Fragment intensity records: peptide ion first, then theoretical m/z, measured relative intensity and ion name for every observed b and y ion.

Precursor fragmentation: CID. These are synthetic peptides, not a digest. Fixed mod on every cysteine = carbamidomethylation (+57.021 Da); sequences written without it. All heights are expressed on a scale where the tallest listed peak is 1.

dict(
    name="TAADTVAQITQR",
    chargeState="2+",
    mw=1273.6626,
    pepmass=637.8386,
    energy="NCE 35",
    ions={244.129: (0.030, "b(3)"), 303.178: (0.190, "y(2)"), 359.156: (0.120, "b(4)"), 404.225: (0.570, "y(3)"), 408.240: (0.010, "y(7)++"), 458.764: (0.020, "y(8)++"), 460.204: (0.090, "b(5)"), 517.309: (0.320, "y(4)"), 551.796: (0.170, "y(10)++"), 559.272: (0.370, "b(6)"), 630.309: (0.090, "b(7)"), 645.368: (0.300, "y(5)"), 716.405: (1.000, "y(6)"), 758.368: (0.130, "b(8)"), 815.473: (0.230, "y(7)"), 871.452: (0.280, "b(9)"), 916.521: (0.140, "y(8)"), 972.500: (0.130, "b(10)"), 1031.548: (0.090, "y(9)"), 1100.558: (0.070, "b(11)"), 1102.585: (0.060, "y(10)")}
)

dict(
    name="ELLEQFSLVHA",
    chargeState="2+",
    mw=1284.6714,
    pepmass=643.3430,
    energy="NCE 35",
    ions={227.114: (0.220, "y(2)"), 243.134: (0.290, "b(2)"), 326.182: (0.150, "y(3)"), 356.218: (0.080, "b(3)"), 401.216: (0.040, "y(7)++"), 439.266: (0.510, "y(4)"), 465.738: (0.090, "y(8)++"), 485.261: (0.100, "b(4)"), 522.280: (0.280, "y(9)++"), 526.298: (0.870, "y(5)"), 578.822: (0.050, "y(10)++"), 598.819: (0.140, "b(10)++"), 613.319: (0.140, "b(5)"), 673.367: (1.000, "y(6)"), 760.388: (0.160, "b(6)"), 801.425: (0.780, "y(7)"), 847.420: (0.160, "b(7)"), 930.468: (0.620, "y(8)"), 960.504: (0.050, "b(8)"), 1043.552: (0.390, "y(9)"), 1059.572: (0.170, "b(9)")}
)

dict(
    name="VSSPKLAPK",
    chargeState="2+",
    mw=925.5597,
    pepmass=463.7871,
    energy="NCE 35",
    ions={147.113: (0.030, "y(1)"), 187.108: (0.080, "b(2)"), 244.166: (0.180, "y(2)"), 278.694: (0.020, "y(5)++"), 315.203: (0.050, "y(3)"), 327.221: (0.180, "y(6)++"), 371.193: (1.000, "b(4)"), 390.734: (0.010, "b(8)++"), 414.253: (0.470, "y(8)++"), 428.287: (0.050, "y(4)"), 556.382: (0.030, "y(5)"), 612.372: (0.040, "b(6)"), 653.434: (0.550, "y(6)"), 683.409: (0.210, "b(7)"), 740.466: (0.330, "y(7)"), 780.461: (0.030, "b(8)"), 827.499: (0.140, "y(8)")}
)

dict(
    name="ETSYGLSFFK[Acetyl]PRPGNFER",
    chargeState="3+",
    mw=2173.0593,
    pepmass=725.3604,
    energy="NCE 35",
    ions={486.754: (0.190, "y(8)++"), 571.807: (0.220, "y(9)++"), 645.341: (0.140, "y(10)++"), 651.298: (0.020, "b(6)"), 719.347: (0.280, "y(6)"), 738.330: (0.010, "b(7)"), 762.391: (1.000, "y(12)++"), 818.933: (0.180, "y(13)++"), 847.444: (0.520, "y(14)++"), 885.399: (0.020, "b(8)"), 928.976: (0.110, "y(15)++"), 935.960: (0.010, "b(16)++"), 972.501: (0.200, "y(8)"), 1000.481: (0.010, "b(17)++"), 1032.467: (0.010, "b(9)"), 1202.573: (0.010, "b(10)")}
)

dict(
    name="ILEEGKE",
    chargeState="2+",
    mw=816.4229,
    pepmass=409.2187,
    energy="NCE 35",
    ions={148.060: (0.030, "y(1)"), 227.175: (0.410, "b(2)"), 333.177: (0.070, "y(3)"), 352.677: (0.020, "y(6)++"), 356.218: (0.060, "b(3)"), 462.219: (0.110, "y(4)"), 485.261: (0.040, "b(4)"), 591.262: (1.000, "y(5)"), 670.377: (0.070, "b(6)"), 704.346: (0.120, "y(6)")}
)